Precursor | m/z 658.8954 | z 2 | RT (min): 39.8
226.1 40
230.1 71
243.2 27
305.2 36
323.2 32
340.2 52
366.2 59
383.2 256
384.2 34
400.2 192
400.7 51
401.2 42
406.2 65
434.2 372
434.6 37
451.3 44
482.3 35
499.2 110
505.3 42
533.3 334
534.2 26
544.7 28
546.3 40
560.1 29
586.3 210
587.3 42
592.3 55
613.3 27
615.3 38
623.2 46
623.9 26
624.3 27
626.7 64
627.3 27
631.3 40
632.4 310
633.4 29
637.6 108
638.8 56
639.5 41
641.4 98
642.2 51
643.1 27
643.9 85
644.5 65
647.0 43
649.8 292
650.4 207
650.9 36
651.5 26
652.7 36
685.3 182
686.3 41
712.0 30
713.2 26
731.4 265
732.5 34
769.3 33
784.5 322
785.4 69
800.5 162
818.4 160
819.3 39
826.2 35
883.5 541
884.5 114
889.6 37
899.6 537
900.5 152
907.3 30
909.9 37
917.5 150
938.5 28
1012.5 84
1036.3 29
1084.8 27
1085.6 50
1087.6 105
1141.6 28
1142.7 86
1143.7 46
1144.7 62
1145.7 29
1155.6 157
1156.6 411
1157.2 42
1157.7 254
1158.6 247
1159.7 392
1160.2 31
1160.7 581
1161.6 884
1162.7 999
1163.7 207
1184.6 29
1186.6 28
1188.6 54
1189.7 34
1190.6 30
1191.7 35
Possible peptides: {"[TMTpro]-EVVVSVPQR": "very strong, 99%"}
Chemical formula: C52[13C]7H102N14[15N]2O17
Calculated mass: 1315.7784 Da
Share of listed intensity explained: 43%
Bond coverage: 7 of 8
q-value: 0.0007
Residues whose order the peaks leave open: P7-Q8
Peaks accounted for: y3 400.2, y4 499.2, y5 586.3, y6 685.3, y7 784.5, y8 883.5, b1 434.2, b2 533.3, b3 632.4, b4 731.4, b5 818.4, b6 917.5, b8 1142.7, y3-NH3 383.2, y4-NH3 482.3, b5-H2O 800.5, b6-H2O 899.6, a1 406.2, a2 505.3, precursor-H2O^2+ 649.8, y3-NH3 iso1 384.2, b2 iso1 534.2, y5 iso1 587.3, b3 iso1 633.4, y6 iso1 686.3, b4 iso1 732.5, y7 iso1 785.4, b5 iso1 819.3, y8 iso1 884.5, b6-H2O iso1 900.5, b8 iso1 1143.7

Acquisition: Taxonomy: Homo sapiens. Peptides were generated by digestion with trypsin. These are CID spectra. Expect fragment mass errors of up to 0.5 m/z.